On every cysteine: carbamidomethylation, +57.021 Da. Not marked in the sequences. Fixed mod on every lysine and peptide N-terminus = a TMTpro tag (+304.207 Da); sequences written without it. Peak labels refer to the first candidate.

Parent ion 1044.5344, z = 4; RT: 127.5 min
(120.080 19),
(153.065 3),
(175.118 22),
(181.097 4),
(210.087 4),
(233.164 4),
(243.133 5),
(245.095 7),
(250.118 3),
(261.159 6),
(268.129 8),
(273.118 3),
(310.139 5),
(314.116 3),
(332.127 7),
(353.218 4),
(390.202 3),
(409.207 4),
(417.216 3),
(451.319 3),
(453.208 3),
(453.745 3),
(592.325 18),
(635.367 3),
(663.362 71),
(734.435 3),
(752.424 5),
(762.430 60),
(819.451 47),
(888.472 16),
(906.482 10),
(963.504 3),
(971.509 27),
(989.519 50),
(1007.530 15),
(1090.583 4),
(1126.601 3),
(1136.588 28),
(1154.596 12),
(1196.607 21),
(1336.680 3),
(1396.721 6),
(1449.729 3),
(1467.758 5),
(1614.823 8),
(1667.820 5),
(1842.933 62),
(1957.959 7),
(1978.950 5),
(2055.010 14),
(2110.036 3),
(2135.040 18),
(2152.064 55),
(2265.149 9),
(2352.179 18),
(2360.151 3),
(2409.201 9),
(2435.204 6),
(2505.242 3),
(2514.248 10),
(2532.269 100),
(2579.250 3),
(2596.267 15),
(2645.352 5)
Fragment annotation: 175.118 is y1; 453.208 is y3; 1196.607 is y9; 592.325 is b3; 663.362 is b4; 762.430 is b5; 819.451 is b6; 906.482 is b7; 1007.530 is b8; 1154.596 is b9; 1396.721 is b11; 1467.758 is b12; 273.118 is y2-NH3; 888.472 is b7-H2O; 989.519 is b8-H2O; 1136.588 is b9-H2O; 2645.352 is b23-CH4SO; 635.367 is a4; 734.435 is a5; 1126.601 is a9; 233.164 is int(FL-CO); 243.133 is int(LE); 245.095 is int(PM(ox)); 261.159 is int(FL); 310.139 is int(PPD); 314.116 is int(PM(ox)S-H2O); 332.127 is int(PM(ox)S); 390.202 is int(FLE); 409.207 is int(PPDV); 120.080 is Imm-F
Call: GTEAVGSTFLEAIPM(ox)SLPPDVEFNRPFLCILYDR
Confidence: strong
Could also be: none in contention
Elemental formula: C183[13C]7H293N43[15N]2O56S2
Calculated monoisotopic mass: 4174.1080 Da
Error: +0.1 ppm
Matched intensity: 52%
Cleavages seen: 12 of 33
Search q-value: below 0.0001
Protein: Alpha-1-antiproteinase (SERPINA1, P34955)
Protein's organism: Bos taurus
Measured neutral mass: 4174.108 Da
Order not shown by the fragments: G1-E3, L10-E11, I13-R25, P26-L31, Y32-D33

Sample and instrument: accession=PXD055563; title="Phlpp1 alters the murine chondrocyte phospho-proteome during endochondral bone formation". Organism of origin: Mus musculus. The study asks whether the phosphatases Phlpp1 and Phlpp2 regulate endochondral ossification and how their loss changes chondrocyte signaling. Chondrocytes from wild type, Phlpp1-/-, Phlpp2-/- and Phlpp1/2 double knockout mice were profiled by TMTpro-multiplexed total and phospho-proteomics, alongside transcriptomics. The sample: material: chondrocytes; extract: total protein (unenriched); fraction: 09. The peptides come from proteins digested with trypsin. The instrument in this experiment was Orbitrap Fusion Lumos.